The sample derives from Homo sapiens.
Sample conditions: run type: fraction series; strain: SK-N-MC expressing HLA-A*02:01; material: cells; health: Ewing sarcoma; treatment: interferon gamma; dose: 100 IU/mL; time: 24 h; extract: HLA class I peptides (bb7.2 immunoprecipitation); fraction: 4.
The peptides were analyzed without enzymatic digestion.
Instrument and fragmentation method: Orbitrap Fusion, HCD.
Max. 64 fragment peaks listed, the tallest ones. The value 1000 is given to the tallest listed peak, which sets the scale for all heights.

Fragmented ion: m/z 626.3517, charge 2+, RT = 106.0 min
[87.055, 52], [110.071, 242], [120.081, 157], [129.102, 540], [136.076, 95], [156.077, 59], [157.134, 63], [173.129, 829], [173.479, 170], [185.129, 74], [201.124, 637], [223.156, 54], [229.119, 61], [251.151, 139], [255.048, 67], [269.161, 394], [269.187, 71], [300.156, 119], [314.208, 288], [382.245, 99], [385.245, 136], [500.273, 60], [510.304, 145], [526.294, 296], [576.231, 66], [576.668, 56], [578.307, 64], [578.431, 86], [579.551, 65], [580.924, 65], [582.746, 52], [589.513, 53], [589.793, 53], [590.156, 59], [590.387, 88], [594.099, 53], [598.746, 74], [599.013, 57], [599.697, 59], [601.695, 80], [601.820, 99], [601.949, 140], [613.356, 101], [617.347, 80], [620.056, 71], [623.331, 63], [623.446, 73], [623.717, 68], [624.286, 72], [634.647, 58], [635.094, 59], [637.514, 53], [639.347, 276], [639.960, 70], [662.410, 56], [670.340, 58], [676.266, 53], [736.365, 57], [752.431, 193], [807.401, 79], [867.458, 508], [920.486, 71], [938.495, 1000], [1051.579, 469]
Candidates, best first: {"SLIADLEQLHL": 0.99}
Modifications: none
Calculated mass: 1250.6871 Da
Precursor error: +1.4 ppm
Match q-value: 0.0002
Species: Homo sapiens
Neutral mass: 1250.689 Da
Residues the ladder does not order: S1-L2, H10-L11
Assignments: y8 (938.495), a2 (173.129), b2 (201.124), y7 (867.458), y9 (1051.579), y2 (269.161), y9++ (526.294), b3 (314.208), y5 (639.347), immonium H (110.071), y6 (752.431), y4 (510.304), y2-H2O (251.151), b4 (385.245), int IAD (300.156), b6 (613.356), y3 (382.245), precursor-H2O++ (617.347), int IA (185.129), y8-H2O (920.486), int IA-CO (157.134), int DL (229.119), b5 (500.273)